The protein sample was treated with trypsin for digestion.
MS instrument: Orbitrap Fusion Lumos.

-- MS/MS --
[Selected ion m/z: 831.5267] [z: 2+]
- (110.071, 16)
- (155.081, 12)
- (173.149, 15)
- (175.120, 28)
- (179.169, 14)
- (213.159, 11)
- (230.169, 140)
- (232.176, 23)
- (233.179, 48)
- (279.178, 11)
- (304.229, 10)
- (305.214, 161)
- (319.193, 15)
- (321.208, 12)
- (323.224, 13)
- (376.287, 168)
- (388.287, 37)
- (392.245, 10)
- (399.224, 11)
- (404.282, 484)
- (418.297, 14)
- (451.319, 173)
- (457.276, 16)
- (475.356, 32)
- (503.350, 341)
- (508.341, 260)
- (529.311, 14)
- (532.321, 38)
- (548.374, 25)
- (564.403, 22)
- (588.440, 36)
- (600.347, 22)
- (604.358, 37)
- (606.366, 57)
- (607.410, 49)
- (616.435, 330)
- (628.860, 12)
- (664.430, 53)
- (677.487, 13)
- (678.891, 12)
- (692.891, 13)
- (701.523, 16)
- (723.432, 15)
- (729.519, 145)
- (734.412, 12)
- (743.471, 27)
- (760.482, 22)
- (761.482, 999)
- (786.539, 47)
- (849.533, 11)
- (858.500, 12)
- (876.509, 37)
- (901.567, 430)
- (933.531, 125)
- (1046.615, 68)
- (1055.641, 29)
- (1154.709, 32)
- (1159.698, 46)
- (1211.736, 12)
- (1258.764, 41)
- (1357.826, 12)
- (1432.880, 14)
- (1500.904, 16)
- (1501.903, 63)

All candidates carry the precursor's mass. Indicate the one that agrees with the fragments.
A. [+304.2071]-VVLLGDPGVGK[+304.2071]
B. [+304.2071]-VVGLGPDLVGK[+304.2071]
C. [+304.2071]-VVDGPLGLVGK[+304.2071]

Option A, [+304.2071]-VVLLGDPGVGK[+304.2071]. Matched ions (b and y): 19 for A, 10 for B and 10 for C.

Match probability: 99%
Fragment assignments: 451.32 [y1], 508.34 [y2], 607.41 [y3], 664.43 [y4], 761.48 [y5], 876.51 [y6], 933.53 [y7], 1046.62 [y8], 1159.70 [y9], 1258.76 [y10], 404.28 [b1], 503.35 [b2], 616.44 [b3], 729.52 [b4], 786.54 [b5], 901.57 [b6], 1055.64 [b8], 1154.71 [b9], 1211.74 [b10], 858.50 [y6-H2O], 376.29 [a1], 475.36 [a2], 588.44 [a3], 701.52 [a4], 155.08 [int(PG)], 213.16 [int(VL)], 399.22 [int(LLGD)], 305.21 [cleaved tag]